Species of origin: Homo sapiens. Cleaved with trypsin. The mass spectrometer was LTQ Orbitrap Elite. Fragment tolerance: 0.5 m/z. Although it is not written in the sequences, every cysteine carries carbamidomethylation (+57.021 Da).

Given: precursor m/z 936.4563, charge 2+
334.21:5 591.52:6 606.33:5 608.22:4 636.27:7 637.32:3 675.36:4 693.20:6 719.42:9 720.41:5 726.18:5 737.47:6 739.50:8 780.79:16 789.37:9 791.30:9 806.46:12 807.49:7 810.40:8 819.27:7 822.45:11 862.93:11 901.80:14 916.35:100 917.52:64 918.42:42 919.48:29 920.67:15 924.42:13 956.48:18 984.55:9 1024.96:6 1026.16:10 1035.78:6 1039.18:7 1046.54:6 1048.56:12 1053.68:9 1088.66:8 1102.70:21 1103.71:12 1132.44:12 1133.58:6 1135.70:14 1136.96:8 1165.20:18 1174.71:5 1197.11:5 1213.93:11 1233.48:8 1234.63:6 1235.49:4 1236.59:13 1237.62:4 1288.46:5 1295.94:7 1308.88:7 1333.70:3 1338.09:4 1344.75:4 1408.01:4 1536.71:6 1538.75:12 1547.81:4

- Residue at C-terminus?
  The residue is glutamate (E).

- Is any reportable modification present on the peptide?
  Modified: yes (a SILAC label on K8).

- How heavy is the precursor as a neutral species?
  The calculation (m/z − 1.00728) × 2 returns 1870.898 Da.

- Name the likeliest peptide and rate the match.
  IMYDLTSK[Label:2H(4)]PPGTTEWE, probability 99%

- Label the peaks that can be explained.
  334.21,y2+
608.22,a5+
636.27,b5+
637.32,b5+ iso1
675.36,y12++
719.42,b6-H2O+
720.41,b6-H2O+ iso1
737.47,b6+
806.46,b7-H2O+
807.49,b7-H2O+ iso1
819.27,y7+
862.93,b15++
916.35,y8+
917.52,y8+ iso1
956.48,b8+
1048.56,y9+
1053.68,b9+
1135.70,y10+
1236.59,y11+
1237.62,y11+ iso1
1538.75,b14+

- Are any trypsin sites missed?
  Missed cleavages: none.

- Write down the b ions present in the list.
  b5, b6, b8, b9, b14 and b15.